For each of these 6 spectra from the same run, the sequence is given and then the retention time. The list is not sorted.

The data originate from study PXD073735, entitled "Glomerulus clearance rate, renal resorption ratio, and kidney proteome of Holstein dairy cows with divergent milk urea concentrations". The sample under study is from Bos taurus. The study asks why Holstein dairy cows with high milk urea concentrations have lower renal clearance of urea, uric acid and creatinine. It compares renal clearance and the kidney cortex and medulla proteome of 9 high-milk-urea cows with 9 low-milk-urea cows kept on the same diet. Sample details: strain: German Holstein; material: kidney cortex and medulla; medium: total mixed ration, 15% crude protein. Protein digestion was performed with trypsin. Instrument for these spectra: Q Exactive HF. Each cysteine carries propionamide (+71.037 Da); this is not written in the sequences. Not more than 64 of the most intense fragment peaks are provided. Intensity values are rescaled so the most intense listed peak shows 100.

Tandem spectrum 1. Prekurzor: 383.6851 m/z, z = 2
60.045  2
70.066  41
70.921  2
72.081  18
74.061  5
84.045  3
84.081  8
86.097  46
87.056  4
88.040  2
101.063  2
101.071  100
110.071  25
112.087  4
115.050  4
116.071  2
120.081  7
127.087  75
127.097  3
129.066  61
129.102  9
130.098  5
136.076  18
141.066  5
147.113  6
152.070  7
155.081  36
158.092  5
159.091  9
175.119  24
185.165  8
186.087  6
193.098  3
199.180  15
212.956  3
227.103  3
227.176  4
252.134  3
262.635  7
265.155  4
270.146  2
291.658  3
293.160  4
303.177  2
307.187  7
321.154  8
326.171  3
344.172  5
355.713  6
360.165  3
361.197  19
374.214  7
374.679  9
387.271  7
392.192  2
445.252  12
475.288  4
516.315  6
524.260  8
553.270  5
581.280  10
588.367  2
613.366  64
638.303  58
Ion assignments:
| m/z | ion |
|---|---|
| 175.119 | y1 +R |
| 361.197 | y2 +W |
| 524.260 | y3 +Y |
| 581.280 | y4 +G |
| 638.303 | y5 +G |
| 129.066 | b2 +GA |
| 186.087 | b3 +G |
| 344.172 | y2-NH3 |
| 101.071 | a2 |
| 158.092 | a3 |
| 374.679 | prec-H2O^2 |
| 112.087 | Imm-R-NH3 |
| 136.076 | Imm-Y |
| 159.091 | Imm-W |
Sequence: GAGGYWR
Match probability: 98%
Alternative assignments: none close
RT: 30.4 min

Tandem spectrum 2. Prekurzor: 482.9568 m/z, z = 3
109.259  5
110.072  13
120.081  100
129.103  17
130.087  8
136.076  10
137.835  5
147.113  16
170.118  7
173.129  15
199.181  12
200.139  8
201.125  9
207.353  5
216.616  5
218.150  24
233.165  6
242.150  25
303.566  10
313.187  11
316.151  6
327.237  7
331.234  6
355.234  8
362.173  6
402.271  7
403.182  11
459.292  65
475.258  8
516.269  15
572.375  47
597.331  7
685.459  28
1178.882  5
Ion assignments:
| m/z | ion |
|---|---|
| 147.113 | y1 +K |
| 218.150 | y2 +A |
| 331.234 | y3 +I |
| 402.271 | y4 +A |
| 459.292 | y5 +G |
| 572.375 | y6 +I |
| 685.459 | y7 +L |
| 201.125 | b2 +LS |
| 516.269 | b5 +SLD |
| 129.103 | y1-H2O |
| 130.087 | y1-NH3 |
| 200.139 | y2-H2O |
| 173.129 | a2 |
| 242.150 | internal IGA |
| 313.187 | internal GAIA |
| 316.151 | internal SLD |
| 355.234 | internal LIGA |
| 362.173 | internal DVF |
| 403.182 | internal SSLD |
| 475.258 | internal LDVF |
| 120.081 | Imm-F |
Sequence: LSSLDVFLIGAIAK
Match probability: 99%
Alternative assignments: none close
RT: 88.8 min

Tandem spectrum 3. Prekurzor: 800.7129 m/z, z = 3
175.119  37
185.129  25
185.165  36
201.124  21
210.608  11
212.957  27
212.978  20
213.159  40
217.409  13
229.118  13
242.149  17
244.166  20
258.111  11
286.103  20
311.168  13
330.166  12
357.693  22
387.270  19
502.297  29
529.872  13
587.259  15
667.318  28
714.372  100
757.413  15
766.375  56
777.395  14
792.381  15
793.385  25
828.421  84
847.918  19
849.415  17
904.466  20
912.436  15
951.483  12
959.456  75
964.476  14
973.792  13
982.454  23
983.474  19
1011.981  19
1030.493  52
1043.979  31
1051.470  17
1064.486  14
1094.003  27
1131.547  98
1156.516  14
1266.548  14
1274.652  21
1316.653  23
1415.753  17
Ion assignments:
| m/z | ion |
|---|---|
| 175.119 | y1 +R |
| 387.270 | y3 +VL |
| 502.297 | y4 +D |
| 714.372 | y6 +PD |
| 357.693 | y6^2 |
| 828.421 | y7 +N |
| 959.456 | y8 +M |
| 1030.493 | y9 +A |
| 1131.547 | y10 +T |
| 667.318 | b6 |
| 766.375 | b7 +V |
| 982.454 | b9 +TD |
| 1156.516 | b10 +C |
| 849.415 | b8-H2O |
| 185.165 | internal LV-CO |
| 201.124 | internal VT |
| 213.159 | internal LV |
| 242.149 | internal QL |
Sequence: SHNSQLVTDCITAMNPDDVLR
Match probability: 99%
Alternative assignments: none close
RT: 78.1 min

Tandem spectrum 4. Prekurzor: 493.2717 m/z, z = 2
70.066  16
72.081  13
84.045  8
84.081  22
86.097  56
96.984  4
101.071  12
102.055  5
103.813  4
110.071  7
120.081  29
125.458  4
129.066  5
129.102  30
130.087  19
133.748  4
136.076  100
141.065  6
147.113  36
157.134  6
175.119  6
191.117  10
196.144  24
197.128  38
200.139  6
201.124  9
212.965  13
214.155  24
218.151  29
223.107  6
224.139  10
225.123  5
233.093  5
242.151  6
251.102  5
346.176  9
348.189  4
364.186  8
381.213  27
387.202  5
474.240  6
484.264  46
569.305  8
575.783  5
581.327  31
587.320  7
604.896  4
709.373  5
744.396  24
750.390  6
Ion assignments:
| m/z | ion |
|---|---|
| 147.113 | y1 +K |
| 218.151 | y2 +A |
| 381.213 | y3 +Y |
| 581.327 | y5 +SI |
| 744.396 | y6 +Y |
| 242.151 | b2 +QL |
| 129.102 | y1-H2O |
| 130.087 | y1-NH3 |
| 200.139 | y2-H2O |
| 201.124 | y2-NH3 |
| 364.186 | y3-NH3 |
| 224.139 | b2-H2O |
| 225.123 | b2-NH3 |
| 387.202 | b3-H2O |
| 474.240 | b4-H2O |
| 587.320 | b5-H2O |
| 750.390 | b6-H2O |
| 101.071 | a1 |
| 214.155 | a2 |
| 484.264 | prec-H2O^2 |
| 223.107 | internal YS-CO |
| 233.093 | internal YS-H2O |
| 251.102 | internal YS |
| 348.189 | internal IYA |
| 84.045 | Imm-Q-NH3 |
| 84.081 | Imm-K-NH3 |
| 86.097 | Imm-L/I |
| 136.076 | Imm-Y |
Sequence: QLYSIYAK
Match probability: 99%
Alternative assignments: none close
RT: 47.0 min

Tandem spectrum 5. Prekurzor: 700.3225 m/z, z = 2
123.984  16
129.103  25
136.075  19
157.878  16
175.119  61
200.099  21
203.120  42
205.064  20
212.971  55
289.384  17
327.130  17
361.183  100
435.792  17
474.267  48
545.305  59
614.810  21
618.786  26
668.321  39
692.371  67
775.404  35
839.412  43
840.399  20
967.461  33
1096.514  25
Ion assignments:
| m/z | ion |
|---|---|
| 175.119 | y1 +R |
| 361.183 | y3 +GE |
| 474.267 | y4 +L |
| 545.305 | y5 +A |
| 692.371 | y6 +F |
| 839.412 | y7 +M(ox) |
| 967.461 | y8 +Q |
| 1096.514 | y9 +E |
| 129.103 | a2 |
| 668.321 | prec-CH4SO^2 |
| 205.064 | internal GM(ox) |
Sequence: VGM(ox)EQM(ox)FALGER
Match probability: 99%
Alternative assignments: none close
RT: 45.0 min

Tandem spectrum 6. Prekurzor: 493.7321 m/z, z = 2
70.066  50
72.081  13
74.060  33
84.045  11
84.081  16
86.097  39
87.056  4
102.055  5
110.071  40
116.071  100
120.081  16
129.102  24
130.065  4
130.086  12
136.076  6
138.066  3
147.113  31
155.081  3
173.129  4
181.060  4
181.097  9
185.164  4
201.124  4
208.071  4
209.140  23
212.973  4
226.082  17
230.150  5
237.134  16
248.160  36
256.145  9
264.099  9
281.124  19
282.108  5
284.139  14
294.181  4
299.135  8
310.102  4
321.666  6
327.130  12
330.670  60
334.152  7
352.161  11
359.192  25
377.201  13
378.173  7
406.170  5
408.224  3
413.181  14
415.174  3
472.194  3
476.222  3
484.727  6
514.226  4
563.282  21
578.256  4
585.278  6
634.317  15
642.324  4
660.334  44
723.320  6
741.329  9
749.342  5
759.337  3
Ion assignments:
| m/z | ion |
|---|---|
| 147.113 | y1 +K |
| 248.160 | y2 +T |
| 377.201 | y3 +E |
| 563.282 | y4 +W |
| 660.334 | y5 +P |
| 330.670 | y5^2 |
| 226.082 | b2 +(pyro)-QN |
| 327.130 | b3 +T |
| 129.102 | y1-H2O |
| 130.086 | y1-NH3 |
| 230.150 | y2-H2O |
| 359.192 | y3-H2O |
| 642.324 | y5-H2O |
| 321.666 | y5-H2O^2 |
| 208.071 | b2-H2O |
| 310.102 | b3-NH3 |
| 406.170 | b4-H2O |
| 84.045 | a1 |
| 299.135 | a3 |
| 484.727 | prec-H2O^2 |
| 256.145 | internal PW-CO |
| 284.139 | internal PW |
| 413.181 | internal PWE |
| 514.226 | internal TPWE |
| 70.066 | Imm-P |
| 74.060 | Imm-T |
| 84.081 | Imm-K-NH3 |
| 87.056 | Imm-N |
| 102.055 | Imm-E |
Sequence: (pyro)-QNTPWETK
Match probability: 99%
Alternative assignments: none close
Another precursor seems to contribute: YNHGLSSLP, 2+, precursor 494.25. Ions: y1 116.071, b3 415.174, b4 472.194, b5 585.278, b7 759.337
RT: 42.9 min